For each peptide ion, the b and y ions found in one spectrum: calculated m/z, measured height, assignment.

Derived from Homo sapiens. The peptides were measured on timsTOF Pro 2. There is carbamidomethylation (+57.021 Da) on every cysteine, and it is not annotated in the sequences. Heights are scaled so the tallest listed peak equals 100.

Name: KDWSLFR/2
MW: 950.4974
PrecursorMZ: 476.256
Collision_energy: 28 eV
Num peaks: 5
322.187 68 y2
517.241 100 b4
522.303 43 y4
708.383 20 y5
823.410 17 y6

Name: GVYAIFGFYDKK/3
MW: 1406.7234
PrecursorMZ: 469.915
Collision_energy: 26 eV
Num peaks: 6
275.208 63 y2
504.282 75 b5
509.274 35 y8++
544.792 100 y9++
626.324 83 y10++
700.366 29 y5

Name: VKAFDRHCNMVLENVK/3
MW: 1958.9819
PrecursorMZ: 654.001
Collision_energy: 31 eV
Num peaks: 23
228.171 26 b2
246.181 55 y2
299.208 13 b3
360.224 13 y3
446.276 38 b4
473.755 65 y8++
489.267 56 y4
507.751 60 b8++
564.772 13 b9++
602.351 31 y5
622.300 77 y10++
630.292 35 b10++
679.826 56 b11++
701.419 13 y6
757.864 65 y12++
831.398 100 y13++
857.911 17 b14++
866.917 75 y14++
930.964 88 y15++
946.503 31 y8
1106.533 67 y9
1243.592 25 y10
1661.789 32 y13

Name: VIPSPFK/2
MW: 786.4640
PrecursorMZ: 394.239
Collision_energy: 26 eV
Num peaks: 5
294.181 36 y2
391.234 100 y3
478.266 48 y4
575.319 91 y5
688.403 28 y6

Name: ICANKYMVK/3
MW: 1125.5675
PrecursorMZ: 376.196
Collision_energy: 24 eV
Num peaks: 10
246.181 52 y2
334.694 100 y5++
345.159 91 b3
375.684 52 b6++
377.222 41 y3
391.715 59 y6++
507.249 17 y8++
540.285 61 y4
668.380 31 y5
782.423 36 y6

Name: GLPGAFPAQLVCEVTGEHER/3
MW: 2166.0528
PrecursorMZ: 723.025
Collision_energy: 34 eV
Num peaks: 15
441.220 76 y3
558.741 63 y9++
570.263 85 y4
608.275 46 y10++
627.284 74 y5
728.332 46 y6
812.891 72 y14++
827.401 70 y7
886.425 100 y15++
921.944 43 y16++
956.443 19 y8
1116.474 81 y9
1215.542 46 y10
1328.626 50 y11
1624.775 20 y14

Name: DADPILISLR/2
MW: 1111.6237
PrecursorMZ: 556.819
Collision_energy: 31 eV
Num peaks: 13
187.071 21 b2
288.203 10 y2
302.098 30 b3
375.235 95 y3
399.151 32 b4
488.319 58 y4
512.235 42 b5
601.403 100 y5
625.319 54 b6
714.487 52 y6
738.403 31 b7
811.540 78 y7
926.567 19 y8

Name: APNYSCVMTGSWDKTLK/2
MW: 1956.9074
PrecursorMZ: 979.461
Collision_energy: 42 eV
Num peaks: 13
283.140 38 b3
446.203 36 b4
489.340 100 y4
533.235 47 b5
693.266 81 b6
792.334 36 b7
1035.547 57 y9
1166.587 36 y10
1265.656 36 y11
1354.555 21 b12
1469.582 83 b13
1512.719 21 y13
1597.677 21 b14

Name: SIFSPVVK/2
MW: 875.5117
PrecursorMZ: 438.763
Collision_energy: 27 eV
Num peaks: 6
246.181 77 y2
345.250 26 y3
442.302 80 y4
529.334 24 y5
532.277 49 b5
676.403 100 y6

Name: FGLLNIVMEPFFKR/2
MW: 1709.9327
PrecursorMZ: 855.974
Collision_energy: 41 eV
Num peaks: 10
318.181 42 b3
431.265 15 b4
545.308 35 b5
597.351 15 y4
658.392 51 b6
694.404 58 y5
823.446 34 y6
954.487 100 y7
1053.555 94 y8
1280.682 69 y10

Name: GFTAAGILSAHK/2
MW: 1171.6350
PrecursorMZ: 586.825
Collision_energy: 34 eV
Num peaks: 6
306.145 45 b3
442.241 65 y4
555.325 33 y5
725.430 100 y7
796.468 17 y8
867.505 17 y9

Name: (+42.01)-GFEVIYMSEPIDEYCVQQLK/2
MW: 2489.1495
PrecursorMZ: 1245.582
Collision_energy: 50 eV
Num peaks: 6
516.314 26 y4
775.413 90 y6
938.476 57 y7
1067.519 100 y8
1392.683 24 y11
1521.725 50 y12

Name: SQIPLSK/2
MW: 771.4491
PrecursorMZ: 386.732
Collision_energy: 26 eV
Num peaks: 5
234.145 83 y2
329.182 20 b3
347.229 25 y3
444.282 100 y4
557.366 42 y5

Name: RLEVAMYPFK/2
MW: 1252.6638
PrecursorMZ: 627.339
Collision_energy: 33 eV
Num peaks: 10
294.181 61 y2
391.234 39 y3
498.303 37 b4
554.297 59 y4
569.341 36 b5
700.381 46 b6
756.375 42 y6
863.444 49 b7
960.497 100 b8
1107.566 51 b9